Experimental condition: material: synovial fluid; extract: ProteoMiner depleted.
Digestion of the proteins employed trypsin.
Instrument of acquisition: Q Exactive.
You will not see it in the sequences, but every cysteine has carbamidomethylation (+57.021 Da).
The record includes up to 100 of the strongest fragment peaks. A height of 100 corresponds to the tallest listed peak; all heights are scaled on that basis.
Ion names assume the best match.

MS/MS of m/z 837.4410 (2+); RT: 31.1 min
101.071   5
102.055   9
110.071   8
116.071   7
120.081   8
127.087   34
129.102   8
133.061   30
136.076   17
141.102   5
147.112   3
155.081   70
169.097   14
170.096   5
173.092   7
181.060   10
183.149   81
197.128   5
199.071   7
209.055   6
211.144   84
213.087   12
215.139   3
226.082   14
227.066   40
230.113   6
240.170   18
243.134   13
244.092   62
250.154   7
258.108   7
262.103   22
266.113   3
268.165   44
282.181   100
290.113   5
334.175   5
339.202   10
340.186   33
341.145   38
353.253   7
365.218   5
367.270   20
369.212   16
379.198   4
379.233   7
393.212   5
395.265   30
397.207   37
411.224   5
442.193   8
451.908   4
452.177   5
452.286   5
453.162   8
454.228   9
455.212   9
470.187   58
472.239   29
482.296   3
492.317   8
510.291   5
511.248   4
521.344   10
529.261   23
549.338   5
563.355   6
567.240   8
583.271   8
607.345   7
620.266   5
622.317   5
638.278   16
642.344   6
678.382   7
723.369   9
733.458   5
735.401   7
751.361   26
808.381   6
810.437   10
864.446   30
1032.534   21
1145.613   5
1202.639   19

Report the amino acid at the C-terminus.
The residue is asparagine (N).

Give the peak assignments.
y1 +N at 133.061, y2 +E at 262.103, y4 +PL at 472.239, y5 +G at 529.261, y6 +L at 642.344, y8 +PA at 810.437, b2 +PL at 211.144, b3 +A at 282.181, b4 +L at 395.265, b5 +P at 492.317, b6 +D at 607.345, b7 +Q at 735.401, b8 +E at 864.446, b10 +PA at 1032.534, b11 +L at 1145.613, b12 +G at 1202.639, y2-H2O at 244.092, y4-H2O at 454.228, y4-NH3 at 455.212, y5-H2O at 511.248, a2 at 183.149, a4 at 367.270, int(GP-CO) at 127.087, int(PA-CO) at 141.102, int(GP) at 155.081, int(PA) at 169.097, int(PD) at 213.087, int(LE-CO) at 215.139, int(QE-CO) at 230.113, int(LE) at 243.134, int(QE) at 258.108, int(LGP) at 268.165, int(PALG) at 339.202, int(PLE) at 340.186, int(PDQ) at 341.145, int(ALPD) at 397.207, int(EPAL) at 411.224, int(PDQE) at 470.187, int(PALGPL) at 549.338, int(PDQEP) at 567.240, int(PDQEPA) at 638.278, immonium Q at 101.071, immonium E at 102.055

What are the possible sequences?
PLALPDQEPALGPLEN
Assignment confidence: 99%

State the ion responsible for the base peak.
m/z: 282.181 | Ion: b3 | Description: the first 3 residues (PLA), charge 1+

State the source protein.
Apolipoprotein A-IV (APOA4, F6RZ27), residues 369 to 384.